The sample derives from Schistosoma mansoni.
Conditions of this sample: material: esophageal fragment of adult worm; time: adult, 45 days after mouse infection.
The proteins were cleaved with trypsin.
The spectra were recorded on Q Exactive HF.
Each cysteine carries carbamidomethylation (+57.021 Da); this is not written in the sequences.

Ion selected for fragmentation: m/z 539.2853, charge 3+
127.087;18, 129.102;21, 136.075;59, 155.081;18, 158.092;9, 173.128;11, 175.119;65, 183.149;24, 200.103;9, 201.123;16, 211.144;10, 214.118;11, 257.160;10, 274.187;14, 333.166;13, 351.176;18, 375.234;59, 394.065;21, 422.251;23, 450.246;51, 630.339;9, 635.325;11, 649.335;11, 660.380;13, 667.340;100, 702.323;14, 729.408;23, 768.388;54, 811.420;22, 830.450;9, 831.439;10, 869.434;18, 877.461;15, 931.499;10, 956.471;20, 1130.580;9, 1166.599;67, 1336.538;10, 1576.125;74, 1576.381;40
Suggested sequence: VNVHPLSTTEYTVR (0.95)
Modifications: none
Molecular formula: C71H114N20O23
Backbone bonds with an ion: 9 of 13
Observed mass: 1614.834 Da
Fragment ions: y5 = 667.340, y10 = 1166.599, y1 = 175.119, imm(Y) = 136.075, y3 = 375.234, y6 = 768.388, b4 = 450.246, int PL-CO = 183.149, b7-H2O = 729.408, a4 = 422.251, y8 = 956.471, y7 = 869.434, int NVH = 351.176, int LS = 201.123, y2 = 274.187, b6 = 660.380, b2 = 214.118, y5-H2O = 649.335, int LS-CO = 173.128, int PL = 211.144, b8-NH3 = 831.439, y2-NH3 = 257.160, b9-H2O = 931.499, b8-H2O = 830.450, y1-NH3 = 158.092